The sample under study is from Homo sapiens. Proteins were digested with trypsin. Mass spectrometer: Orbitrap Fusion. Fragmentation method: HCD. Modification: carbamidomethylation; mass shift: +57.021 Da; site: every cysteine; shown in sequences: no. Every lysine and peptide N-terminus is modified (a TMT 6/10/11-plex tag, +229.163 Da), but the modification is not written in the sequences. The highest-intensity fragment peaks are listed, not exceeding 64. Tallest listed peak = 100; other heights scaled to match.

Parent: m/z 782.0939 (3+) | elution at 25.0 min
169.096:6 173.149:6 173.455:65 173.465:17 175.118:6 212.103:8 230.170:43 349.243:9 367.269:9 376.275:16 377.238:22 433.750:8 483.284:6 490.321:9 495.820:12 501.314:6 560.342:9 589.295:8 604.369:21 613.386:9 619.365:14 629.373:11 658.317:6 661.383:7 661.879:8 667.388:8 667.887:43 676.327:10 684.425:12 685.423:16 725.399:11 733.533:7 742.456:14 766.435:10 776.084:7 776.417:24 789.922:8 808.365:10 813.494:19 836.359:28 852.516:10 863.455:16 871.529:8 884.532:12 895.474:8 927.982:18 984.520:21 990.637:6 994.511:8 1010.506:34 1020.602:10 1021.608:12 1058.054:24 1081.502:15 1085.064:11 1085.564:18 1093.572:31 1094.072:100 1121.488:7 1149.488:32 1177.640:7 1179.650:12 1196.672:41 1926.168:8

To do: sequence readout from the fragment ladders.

Precursor m/z 782.0939 at 3+ works out to 2343.260 Da neutral mass.

y ions read from the C-terminal end; the starting point is water plus a proton (19.018):
y1 376.275: +357.257 = K(+229.16)
y2 733.533: +357.258 = K(+229.16)
y4 990.637: +257.104 = tentatively A + W, or E + Q, order unknown
Interval from the last y ion to the full peptide (MH+): 1353.63 = a gap, left open

The b ladder begins at 1.007 (a proton) and is read from the N-terminus:
b1 377.238: +376.231 = F with the terminal +229.16
b2 490.321: +113.083 = L/I
b3 619.365: +129.044 = E
b4 766.435: +147.070 = F
b5 895.474: +129.039 = E
b6 1010.506: +115.032 = D

Across the two ladders, b 1010.506 to the complement of y 990.637: 344.13 = a gap, left open

Together the steps give FLEFED<344.13><257.104>KK, with each open stretch written as its mass. Any L could be I.

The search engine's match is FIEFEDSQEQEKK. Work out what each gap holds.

344.13 = SQE (calculated 344.133)
257.104 = QE (calculated 257.101)
Calculated mass 2343.257 Da; observed 2343.260 Da.

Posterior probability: 99%
Labelled peaks:
230.170,cleaved tag
349.243,a1
367.269,y2^2+
376.275,y1
377.238,b1
490.321,b2
495.820,y4^2+
560.342,y5^2+
619.365,b3
667.887,y7^2+
725.399,y8^2+
733.533,y2
766.435,b4
776.084,prec-H2O^3+
776.417,prec-NH3^3+
789.922,y9^2+
863.455,y10^2+
895.474,b5
927.982,y11^2+
984.520,y12^2+
990.637,y4
1010.506,b6
Probable second peptide in the scan: ACQSCPSEPNTAALQAALAR, 3+, precursor 782.39. Ions: y1 175.118, y5 501.314, b3 589.295, y6 629.373, b4 676.327, y7 742.456, y8 813.494, b5 836.359, y9 884.532, b8 1149.488, y12 1196.672